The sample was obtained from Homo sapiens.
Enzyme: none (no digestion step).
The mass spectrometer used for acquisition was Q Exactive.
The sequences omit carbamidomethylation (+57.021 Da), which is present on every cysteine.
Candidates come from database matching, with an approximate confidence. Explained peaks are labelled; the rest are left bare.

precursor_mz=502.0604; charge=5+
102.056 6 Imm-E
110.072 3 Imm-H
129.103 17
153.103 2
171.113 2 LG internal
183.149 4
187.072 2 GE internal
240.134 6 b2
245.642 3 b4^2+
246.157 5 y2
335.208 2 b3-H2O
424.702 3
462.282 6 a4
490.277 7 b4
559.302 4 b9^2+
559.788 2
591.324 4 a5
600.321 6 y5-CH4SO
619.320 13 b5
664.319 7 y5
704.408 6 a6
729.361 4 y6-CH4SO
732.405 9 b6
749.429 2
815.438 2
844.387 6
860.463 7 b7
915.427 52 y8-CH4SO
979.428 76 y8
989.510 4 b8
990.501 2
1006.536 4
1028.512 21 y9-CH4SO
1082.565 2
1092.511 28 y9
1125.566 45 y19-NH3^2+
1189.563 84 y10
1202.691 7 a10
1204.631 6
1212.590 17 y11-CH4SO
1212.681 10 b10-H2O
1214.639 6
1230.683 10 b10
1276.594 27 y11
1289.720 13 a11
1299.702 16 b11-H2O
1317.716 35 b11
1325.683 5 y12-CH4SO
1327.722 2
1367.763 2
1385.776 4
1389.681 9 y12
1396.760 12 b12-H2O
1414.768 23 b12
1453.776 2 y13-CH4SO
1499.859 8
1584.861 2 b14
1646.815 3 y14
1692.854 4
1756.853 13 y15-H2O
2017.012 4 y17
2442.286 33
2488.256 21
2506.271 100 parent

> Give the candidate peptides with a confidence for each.
[-17.0265]-QKLHELQEKLSPLGEEM[+15.9949]RDRA (confidence 99%)

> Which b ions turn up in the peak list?
b2, b4, b5, b6, b7, b8, b9, b10, b11, b12 and b14.

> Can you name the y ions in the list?
y2, y5, y8, y9, y10, y11, y12, y14 and y17.

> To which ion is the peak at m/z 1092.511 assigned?
The ion y9 gives the peak at m/z 1092.511; it corresponds to the last 9 residues (LGEEMRDRA), charge 1+.